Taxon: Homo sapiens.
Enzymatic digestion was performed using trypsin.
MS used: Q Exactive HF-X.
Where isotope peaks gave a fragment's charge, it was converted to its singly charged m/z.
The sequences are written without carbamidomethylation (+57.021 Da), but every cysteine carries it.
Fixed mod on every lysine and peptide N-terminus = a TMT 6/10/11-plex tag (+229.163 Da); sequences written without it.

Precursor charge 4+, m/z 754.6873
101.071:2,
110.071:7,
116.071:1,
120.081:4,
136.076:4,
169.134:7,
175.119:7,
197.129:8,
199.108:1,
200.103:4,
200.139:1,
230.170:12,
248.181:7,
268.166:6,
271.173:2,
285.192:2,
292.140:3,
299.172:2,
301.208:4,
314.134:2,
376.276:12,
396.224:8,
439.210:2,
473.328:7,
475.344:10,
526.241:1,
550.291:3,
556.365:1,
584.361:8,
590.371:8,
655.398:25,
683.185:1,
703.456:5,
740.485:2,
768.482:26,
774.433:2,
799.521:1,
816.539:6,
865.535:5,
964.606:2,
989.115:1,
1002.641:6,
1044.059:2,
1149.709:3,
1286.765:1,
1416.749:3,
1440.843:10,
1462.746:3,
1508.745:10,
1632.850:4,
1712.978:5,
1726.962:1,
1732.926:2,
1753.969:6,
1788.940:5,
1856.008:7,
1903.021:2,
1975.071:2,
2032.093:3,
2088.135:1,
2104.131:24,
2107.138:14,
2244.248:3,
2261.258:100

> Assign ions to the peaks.
376.28 is y1, 475.34 is y2, 590.37 is y3, 703.46 is y4, 816.54 is y5, 1002.64 is y7, 1149.71 is y8, 1286.77 is y9, 1440.84 is y11, 1753.97 is y14, 301.21 is b1, 584.36 is b4, 655.40 is b5, 768.48 is b6, 865.54 is b7, 964.61 is b8, 799.52 is y5-17, 556.37 is a4, 740.49 is a6, 268.17 is internal PVA, 292.14 is internal PGH, 299.17 is internal VAQ, 314.13 is internal PTD, 396.22 is internal PVAQ, 439.21 is internal PGHF, 526.24 is internal PGHFS, 101.07 is Imm-Q, 110.07 is Imm-H, 120.08 is Imm-F, 230.17 is tag ion

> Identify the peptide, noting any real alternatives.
{"APSVALPVAQVPTDPGHFSVLLDVK": "confident, 99%"}

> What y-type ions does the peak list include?
y1, y2, y3, y4, y5, y7, y8, y9, y11 and y14.

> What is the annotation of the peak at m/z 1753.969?
Peak m/z 1753.969 -> y14: the last 14 residues (PTDPGHFSVLLDVK), charge 1+.

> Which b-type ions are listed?
b1, b4, b5, b6, b7 and b8.

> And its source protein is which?
Heat shock protein beta-6 (HSPB6, O14558), residues 57 to 81.